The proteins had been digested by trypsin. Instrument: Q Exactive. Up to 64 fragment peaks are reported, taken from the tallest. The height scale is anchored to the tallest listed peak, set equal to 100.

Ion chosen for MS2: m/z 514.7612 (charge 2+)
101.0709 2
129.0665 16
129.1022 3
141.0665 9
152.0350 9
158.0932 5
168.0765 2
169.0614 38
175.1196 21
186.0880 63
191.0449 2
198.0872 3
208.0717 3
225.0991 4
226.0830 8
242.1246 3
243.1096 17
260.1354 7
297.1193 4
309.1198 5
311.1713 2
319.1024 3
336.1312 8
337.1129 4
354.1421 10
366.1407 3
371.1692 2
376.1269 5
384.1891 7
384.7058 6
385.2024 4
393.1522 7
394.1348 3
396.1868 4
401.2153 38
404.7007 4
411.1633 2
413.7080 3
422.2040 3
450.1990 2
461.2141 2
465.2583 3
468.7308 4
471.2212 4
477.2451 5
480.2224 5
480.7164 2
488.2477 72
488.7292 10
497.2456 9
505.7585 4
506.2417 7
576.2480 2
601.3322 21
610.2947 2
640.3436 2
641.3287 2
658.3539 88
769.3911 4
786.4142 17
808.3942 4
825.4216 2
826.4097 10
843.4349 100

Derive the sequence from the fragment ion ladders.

Precursor m/z 514.7612, charge 2+, neutral mass 1027.508 Da.

The y series goes from the C-terminus, and its starting value is water plus a proton (19.018):
y1 175.1196: +156.1018 = R
y3 401.2153: +226.0957 = a gap that fits E + P (order open)
y4 488.2477: +87.0324 = S
y5 601.3322: +113.0845 = L/I
y6 658.3539: +57.0217 = G
y7 786.4142: +128.0603 = Q
y8 843.4349: +57.0207 = G
From the end of the y ladder to the whole peptide (MH+): 185.08 = a gap that fits A + N, or G + Q (order open)

With a proton (1.007) as the starting point, the b ladder from the N-terminus reads:
b2 186.0880: +185.0807 = a gap that fits A + N, or G + Q (order open)
b3 243.1096: +57.0216 = G
b4 371.1692: +128.0596 = Q

So far the sequence reads <gap 185.0807>GQGLS<gap 226.0957>R, with masses in place of the unread parts. I and L are not distinguished.

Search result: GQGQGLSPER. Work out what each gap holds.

185.0807 Da is GQ, whose residues add up to 185.080.
226.0957 Da is PE, whose residues add up to 226.095.
Peptide mass: 1027.505 Da (calculated).

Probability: 99%
Explained peaks:
y_1: 175.1196
y_3: 401.2153
y_4: 488.2477
y_5: 601.3322
y_6: 658.3539
y_7: 786.4142
y_8: 843.4349
b_2: 186.0880
b_3: 243.1096
b_4: 371.1692
y_3-NH3: 384.1891
y_4-NH3: 471.2212
y_6-H2O: 640.3436
y_6-NH3: 641.3287
y_7-NH3: 769.3911
y_7-H2O^2: 384.7058
y_8-H2O: 825.4216
y_8-NH3: 826.4097
y_8-NH3^2: 413.7080
y_9-H2O^2: 477.2451
b_2-H2O: 168.0765
b_2-NH3: 169.0614
b_3-H2O: 225.0991
b_3-NH3: 226.0830
b_4-NH3: 354.1421
b_5-NH3: 411.1633
b_7-H2O: 610.2947
a_2: 158.0932
parent-H2O^2: 505.7585
Q immonium: 101.0709